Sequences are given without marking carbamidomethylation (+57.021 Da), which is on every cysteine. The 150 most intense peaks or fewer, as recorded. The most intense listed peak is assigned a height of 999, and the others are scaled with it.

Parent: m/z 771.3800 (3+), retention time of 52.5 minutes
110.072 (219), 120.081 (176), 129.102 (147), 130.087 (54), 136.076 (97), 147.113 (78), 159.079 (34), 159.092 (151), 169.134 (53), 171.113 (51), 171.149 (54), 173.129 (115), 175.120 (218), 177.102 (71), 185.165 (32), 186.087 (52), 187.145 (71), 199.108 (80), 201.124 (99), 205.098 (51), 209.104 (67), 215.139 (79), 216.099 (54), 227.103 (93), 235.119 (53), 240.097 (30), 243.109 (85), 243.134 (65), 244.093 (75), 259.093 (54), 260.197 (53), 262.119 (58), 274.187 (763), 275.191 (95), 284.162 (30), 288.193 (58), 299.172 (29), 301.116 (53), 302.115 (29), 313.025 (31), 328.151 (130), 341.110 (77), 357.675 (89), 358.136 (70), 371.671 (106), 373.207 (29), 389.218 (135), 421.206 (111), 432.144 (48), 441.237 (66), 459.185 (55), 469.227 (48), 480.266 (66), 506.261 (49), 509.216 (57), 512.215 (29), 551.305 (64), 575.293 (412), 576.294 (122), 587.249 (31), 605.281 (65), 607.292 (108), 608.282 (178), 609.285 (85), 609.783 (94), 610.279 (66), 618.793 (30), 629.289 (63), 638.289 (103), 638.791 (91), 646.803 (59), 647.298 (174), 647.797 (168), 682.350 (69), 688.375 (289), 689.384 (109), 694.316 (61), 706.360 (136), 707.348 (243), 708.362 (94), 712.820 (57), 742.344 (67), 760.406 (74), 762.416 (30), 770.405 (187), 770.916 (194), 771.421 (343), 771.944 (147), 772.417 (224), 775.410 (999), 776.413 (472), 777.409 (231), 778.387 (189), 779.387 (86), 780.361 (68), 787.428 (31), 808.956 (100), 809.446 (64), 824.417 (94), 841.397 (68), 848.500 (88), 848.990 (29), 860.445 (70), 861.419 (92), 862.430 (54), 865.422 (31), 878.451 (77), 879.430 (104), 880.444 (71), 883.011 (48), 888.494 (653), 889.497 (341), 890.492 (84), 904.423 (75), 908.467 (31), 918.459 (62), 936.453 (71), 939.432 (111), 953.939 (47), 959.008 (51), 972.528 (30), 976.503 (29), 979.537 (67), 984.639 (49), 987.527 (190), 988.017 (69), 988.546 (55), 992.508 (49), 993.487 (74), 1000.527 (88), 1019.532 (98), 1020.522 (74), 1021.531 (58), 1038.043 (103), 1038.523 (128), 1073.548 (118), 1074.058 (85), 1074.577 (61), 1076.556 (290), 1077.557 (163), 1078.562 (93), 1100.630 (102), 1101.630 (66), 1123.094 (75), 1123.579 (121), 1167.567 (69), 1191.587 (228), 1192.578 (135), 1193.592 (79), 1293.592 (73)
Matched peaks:
- 175.120: y1 +R
- 274.187: y2 +V
- 389.218: y3 +D
- 575.293: y4 +W
- 688.375: y5 +I
- 775.410: y6 +S
- 888.494: y7 +L
- 1019.532: y8 +M
- 1076.556: y9 +G
- 1191.587: y10 +D
- 244.093: b2 +N[Deamidated]Q
- 509.216: b4 +QH
- 608.282: b5 +V
- 707.348: b6 +V
- 778.387: b7 +A
- 879.430: b8 +T
- 936.453: b9 +G
- 993.487: b10 +G
- 618.793: b12 2+ +QD
- 1293.592: b13 +G
- 647.298: b13 2+
- 712.820: b14 2+ +M
- 861.419: b8-H2O
- 609.783: b12-H2O 2+
- 638.289: b13-H2O 2+
- 953.939: b18-NH3 2+
- 216.099: a2
- 159.079: internal-TG
- 171.113: internal-VA
- 173.129: internal-LS-CO
- 186.087: internal-GQ
- 201.124: internal-LS
- 243.109: internal-GGQ
- 301.116: internal-GQD
- 302.115: internal-WD
- 358.136: internal-GGQD
- 110.072: Imm-H
- 159.092: Imm-W
- 275.191: y2 isotope
- 576.294: y4 isotope
- 609.285: b5 isotope
- 638.791: b13-H2O 2+ isotope
- 647.797: b13 2+ isotope
- 689.384: y5 isotope
- 776.413: y6 isotope
- 779.387: b7 isotope
- 862.430: b8-H2O isotope
- 889.497: y7 isotope
- 1077.557: y9 isotope
- 1078.562: y9 2nd isotope
What it could be:
#1 N[Deamidated]QQHVVATGGQDGMLSIWDVR, probability 65%
#2 NQ[Deamidated]QHVVATGGQDGMLSIWDVR, probability 15%
#3 NQQ[Deamidated]HVVATGGQDGMLSIWDVR, probability 10%
The doubt is over which residue is modified.
Species: Homo sapiens

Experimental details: Biological source: Homo sapiens. Fragment ions were generated by HCD.